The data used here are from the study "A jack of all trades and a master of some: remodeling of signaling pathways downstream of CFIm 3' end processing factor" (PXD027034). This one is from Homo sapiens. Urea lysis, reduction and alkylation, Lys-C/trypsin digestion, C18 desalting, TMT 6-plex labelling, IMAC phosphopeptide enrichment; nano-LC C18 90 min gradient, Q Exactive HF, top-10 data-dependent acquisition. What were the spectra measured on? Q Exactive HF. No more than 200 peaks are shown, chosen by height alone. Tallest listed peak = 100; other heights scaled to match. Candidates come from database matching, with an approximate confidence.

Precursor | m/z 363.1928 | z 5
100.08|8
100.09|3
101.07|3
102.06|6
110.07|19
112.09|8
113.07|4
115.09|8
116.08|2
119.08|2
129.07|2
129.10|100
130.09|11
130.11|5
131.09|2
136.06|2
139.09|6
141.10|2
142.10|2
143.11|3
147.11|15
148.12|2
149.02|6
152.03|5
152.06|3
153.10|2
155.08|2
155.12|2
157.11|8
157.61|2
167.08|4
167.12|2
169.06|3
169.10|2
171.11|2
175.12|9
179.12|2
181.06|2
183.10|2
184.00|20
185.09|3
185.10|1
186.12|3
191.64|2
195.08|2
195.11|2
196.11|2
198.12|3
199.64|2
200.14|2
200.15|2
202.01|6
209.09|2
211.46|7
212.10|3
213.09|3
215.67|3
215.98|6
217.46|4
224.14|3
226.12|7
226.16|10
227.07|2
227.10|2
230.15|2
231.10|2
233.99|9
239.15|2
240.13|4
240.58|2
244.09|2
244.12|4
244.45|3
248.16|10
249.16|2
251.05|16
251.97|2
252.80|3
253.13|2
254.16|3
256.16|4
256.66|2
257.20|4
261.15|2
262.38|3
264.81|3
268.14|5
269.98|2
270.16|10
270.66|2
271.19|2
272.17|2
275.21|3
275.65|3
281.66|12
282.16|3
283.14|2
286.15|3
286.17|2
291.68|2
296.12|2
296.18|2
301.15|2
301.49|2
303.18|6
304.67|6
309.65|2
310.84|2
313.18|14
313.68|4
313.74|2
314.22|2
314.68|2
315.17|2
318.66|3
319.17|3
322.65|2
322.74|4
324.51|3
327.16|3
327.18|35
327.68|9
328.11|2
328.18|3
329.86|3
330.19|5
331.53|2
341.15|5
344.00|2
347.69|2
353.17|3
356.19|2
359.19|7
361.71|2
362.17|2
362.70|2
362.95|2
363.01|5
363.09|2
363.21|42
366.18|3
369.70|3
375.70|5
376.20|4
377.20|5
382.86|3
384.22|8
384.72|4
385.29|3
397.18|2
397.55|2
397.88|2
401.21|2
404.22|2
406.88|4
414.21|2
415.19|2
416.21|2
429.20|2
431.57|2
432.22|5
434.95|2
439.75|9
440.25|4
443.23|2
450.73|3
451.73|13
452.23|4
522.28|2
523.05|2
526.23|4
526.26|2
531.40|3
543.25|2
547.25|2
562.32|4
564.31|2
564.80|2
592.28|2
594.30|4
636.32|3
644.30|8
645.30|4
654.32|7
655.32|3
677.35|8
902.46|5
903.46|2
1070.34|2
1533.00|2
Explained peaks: -
Suggested sequence: none found